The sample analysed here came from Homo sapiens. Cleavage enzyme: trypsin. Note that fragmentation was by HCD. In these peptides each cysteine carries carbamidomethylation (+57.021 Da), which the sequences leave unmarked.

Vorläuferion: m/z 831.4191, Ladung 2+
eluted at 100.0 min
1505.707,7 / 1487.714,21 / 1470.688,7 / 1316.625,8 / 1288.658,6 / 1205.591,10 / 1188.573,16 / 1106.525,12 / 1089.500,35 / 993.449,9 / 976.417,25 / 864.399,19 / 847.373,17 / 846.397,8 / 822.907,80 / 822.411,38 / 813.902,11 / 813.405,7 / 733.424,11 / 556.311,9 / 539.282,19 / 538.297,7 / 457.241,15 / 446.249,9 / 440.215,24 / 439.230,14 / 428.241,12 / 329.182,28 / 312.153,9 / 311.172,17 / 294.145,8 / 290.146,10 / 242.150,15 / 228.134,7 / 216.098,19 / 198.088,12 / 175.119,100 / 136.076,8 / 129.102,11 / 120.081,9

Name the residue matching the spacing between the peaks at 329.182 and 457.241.
A difference of 128.059 is observed; it matches glutamine (Q), residue mass 128.059.

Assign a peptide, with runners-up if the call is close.
QSLQVIESAMERDR
Match confidence: confident

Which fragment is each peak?
175.119 = y1+, 198.088 = b2-H2O+, 216.098 = b2+, 228.134 = int QV, 242.150 = int LQ, 290.146 = y2+, 311.172 = b3-H2O+, 312.153 = b3-NH3+, 329.182 = b3+, 428.241 = y3-H2O+, 439.230 = b4-H2O+, 440.215 = b4-NH3+, 446.249 = y3+, 457.241 = b4+, 538.297 = b5-H2O+, 539.282 = b5-NH3+, 556.311 = b5+, 822.411 = parent-H2O++, 822.907 = parent-NH3++, 846.397 = y7-H2O+, 847.373 = y7-NH3+, 864.399 = y7+, 976.417 = y8-NH3+, 993.449 = y8+, 1089.500 = y9-NH3+, 1106.525 = y9+, 1188.573 = y10-NH3+, 1205.591 = y10+, 1316.625 = y11-NH3+, 1470.688 = b13-NH3+, 1487.714 = b13+